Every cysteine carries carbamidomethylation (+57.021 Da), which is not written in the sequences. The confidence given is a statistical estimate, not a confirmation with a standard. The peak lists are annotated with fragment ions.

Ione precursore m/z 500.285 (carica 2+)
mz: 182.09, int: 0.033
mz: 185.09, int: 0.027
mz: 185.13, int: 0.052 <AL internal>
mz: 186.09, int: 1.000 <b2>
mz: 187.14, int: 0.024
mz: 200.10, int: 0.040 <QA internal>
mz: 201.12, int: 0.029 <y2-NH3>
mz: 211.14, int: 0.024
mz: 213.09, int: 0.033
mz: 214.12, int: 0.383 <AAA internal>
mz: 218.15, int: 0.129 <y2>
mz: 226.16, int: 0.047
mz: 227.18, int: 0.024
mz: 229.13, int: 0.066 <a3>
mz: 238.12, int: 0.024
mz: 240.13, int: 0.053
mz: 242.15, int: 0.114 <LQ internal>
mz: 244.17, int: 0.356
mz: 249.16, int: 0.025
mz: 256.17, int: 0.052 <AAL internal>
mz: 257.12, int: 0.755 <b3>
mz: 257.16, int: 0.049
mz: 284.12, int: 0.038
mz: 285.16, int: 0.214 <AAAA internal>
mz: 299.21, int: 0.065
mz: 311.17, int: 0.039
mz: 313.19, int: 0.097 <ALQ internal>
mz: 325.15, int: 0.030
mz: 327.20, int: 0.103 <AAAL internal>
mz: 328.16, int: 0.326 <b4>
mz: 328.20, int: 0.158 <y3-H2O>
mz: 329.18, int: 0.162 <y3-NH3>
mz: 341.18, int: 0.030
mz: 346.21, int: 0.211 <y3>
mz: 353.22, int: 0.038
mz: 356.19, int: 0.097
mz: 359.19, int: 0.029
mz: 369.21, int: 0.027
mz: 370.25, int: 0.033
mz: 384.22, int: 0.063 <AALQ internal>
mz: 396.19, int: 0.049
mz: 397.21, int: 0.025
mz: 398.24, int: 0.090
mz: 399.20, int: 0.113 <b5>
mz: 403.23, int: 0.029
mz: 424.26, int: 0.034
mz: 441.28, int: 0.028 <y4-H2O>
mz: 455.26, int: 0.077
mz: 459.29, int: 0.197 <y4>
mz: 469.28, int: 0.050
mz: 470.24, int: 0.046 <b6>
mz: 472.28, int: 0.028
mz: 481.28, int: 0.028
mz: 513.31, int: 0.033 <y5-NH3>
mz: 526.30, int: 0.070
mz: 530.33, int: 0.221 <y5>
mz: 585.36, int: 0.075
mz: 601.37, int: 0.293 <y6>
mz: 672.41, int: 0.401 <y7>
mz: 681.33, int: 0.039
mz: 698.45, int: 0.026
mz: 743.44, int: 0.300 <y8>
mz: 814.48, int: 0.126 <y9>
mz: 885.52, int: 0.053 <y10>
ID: (carb)-AAAAAAALQAK, good
Mods: carbamylation on the N-terminus
Formula: C42H74N14O14
Calculated mass: 998.5509 Da
Share of listed intensity explained: 77%
Backbone bonds with an ion: 9 of 10
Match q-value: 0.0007
Protein: Large ribosomal subunit protein uL4 (RPL4, P36578)
Location: 354-364
Measured neutral mass: 998.555 Da

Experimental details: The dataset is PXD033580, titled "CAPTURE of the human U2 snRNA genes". The material is from Homo sapiens. Conditions of this sample: strain: HEK293 stably expressing dCas9BAP and BirA; material: crosslinked chromatin; treatment: no guide (dCas9 alone); extract: streptavidin pull-down of biotinylated dCas9 (CAPTURE). The peptides result from digestion with trypsin. Recorded with HCD fragmentation (instrument: Q Exactive).